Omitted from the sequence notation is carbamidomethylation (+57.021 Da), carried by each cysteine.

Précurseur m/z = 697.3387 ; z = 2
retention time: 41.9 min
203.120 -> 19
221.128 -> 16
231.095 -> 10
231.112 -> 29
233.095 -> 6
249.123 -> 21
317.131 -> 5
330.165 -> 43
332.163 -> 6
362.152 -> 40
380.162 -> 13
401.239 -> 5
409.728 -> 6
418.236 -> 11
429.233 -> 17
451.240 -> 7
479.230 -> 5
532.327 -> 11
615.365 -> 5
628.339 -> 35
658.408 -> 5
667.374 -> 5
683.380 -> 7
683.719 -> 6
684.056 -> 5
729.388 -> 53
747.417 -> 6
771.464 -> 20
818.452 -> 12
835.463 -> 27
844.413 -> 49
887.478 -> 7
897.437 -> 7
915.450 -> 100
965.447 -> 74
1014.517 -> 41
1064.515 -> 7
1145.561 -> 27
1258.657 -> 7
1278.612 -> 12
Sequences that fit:
1. FTMVADTPENLR - 99%
Modified residues: none
Monoisotopic mass: 1392.6708 Da
Error: -5.7 ppm
Neutral mass: 1392.663 Da
Explained peaks:
mz,ion
628.339,y5
729.388,y6
844.413,y7
915.450,y8
1014.517,y9
1145.561,y10
249.123,b2
380.162,b3
479.230,b4
897.437,y8-H2O
231.112,b2-H2O
362.152,b3-H2O
221.128,a2
233.095,internal TM
332.163,internal TMV

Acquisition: Species of origin: Homo sapiens. Conditions of this sample: strain: BT-474; material: cultured breast cancer cells; extract: full proteome, hydrophilic strong anion exchange fractionation; fraction: 8. Fragmented using HCD.